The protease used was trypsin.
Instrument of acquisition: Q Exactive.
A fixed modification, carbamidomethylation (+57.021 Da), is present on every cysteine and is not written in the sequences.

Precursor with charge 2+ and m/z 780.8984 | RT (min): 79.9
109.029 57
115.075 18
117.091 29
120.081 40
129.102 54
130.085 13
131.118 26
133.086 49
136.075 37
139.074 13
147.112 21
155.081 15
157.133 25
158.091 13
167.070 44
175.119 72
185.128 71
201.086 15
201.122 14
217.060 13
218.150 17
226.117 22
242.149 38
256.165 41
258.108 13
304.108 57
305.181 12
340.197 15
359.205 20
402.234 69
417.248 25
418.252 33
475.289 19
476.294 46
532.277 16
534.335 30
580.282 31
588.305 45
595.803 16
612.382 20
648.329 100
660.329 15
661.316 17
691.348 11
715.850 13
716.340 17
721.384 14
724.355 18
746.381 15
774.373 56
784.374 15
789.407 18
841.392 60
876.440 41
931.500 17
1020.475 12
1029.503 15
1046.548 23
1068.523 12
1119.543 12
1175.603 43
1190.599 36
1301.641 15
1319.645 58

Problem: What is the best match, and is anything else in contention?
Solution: IQEGSGLSKEEIDR - 99%

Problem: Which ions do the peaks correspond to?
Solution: {"175.12": "y1", "1319.65": "y12", "876.44": "y7", "242.15": "b2", "1190.60": "y11", "1046.55": "y9", "789.41": "y6", "724.36": "y13²⁺", "661.32": "y5", "595.80": "y11²⁺", "532.28": "y4", "660.33": "y12²⁺", "1301.64": "y12-H2O", "158.09": "y1-NH3"}

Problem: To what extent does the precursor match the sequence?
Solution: Compared with the calculated m/z (780.8968), the error amounts to +2.0 ppm.